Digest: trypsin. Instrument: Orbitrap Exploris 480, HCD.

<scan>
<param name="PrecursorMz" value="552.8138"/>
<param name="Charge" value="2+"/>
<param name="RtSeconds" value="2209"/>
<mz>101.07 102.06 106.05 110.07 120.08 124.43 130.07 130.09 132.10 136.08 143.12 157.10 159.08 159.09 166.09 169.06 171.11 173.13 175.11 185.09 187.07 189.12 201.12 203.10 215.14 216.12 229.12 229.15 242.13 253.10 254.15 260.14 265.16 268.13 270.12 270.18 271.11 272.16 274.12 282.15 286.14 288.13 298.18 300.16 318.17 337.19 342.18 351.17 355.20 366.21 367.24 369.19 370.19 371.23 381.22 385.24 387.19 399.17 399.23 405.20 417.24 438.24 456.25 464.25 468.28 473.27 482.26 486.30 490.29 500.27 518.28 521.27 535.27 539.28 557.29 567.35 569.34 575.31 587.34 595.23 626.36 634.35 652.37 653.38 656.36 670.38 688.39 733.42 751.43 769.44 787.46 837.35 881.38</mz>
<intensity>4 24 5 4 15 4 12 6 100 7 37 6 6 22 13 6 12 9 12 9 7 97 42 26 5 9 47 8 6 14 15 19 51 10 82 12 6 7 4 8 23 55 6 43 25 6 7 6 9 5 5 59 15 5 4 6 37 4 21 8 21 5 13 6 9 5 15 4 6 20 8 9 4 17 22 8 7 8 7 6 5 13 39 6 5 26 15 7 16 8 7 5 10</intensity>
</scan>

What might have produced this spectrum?
- TTTTIGLVEGL (0.99)

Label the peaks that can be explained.
132.10: y1
189.12: y2
318.17: y3
417.24: y4
587.34: y6
203.10: b2
405.20: b4
518.28: b5
575.31: b6
688.39: b7
787.46: b8
171.11: y2-H2O
300.16: y3-H2O
399.23: y4-H2O
569.34: y6-H2O
185.09: b2-H2O
286.14: b3-H2O
387.19: b4-H2O
500.27: b5-H2O
557.29: b6-H2O
670.38: b7-H2O
769.44: b8-H2O
175.11: a2
490.29: a5
254.15: internal TIG-H2O
270.18: internal GLV
272.16: internal TIG
385.24: internal TIGL
102.06: immonium E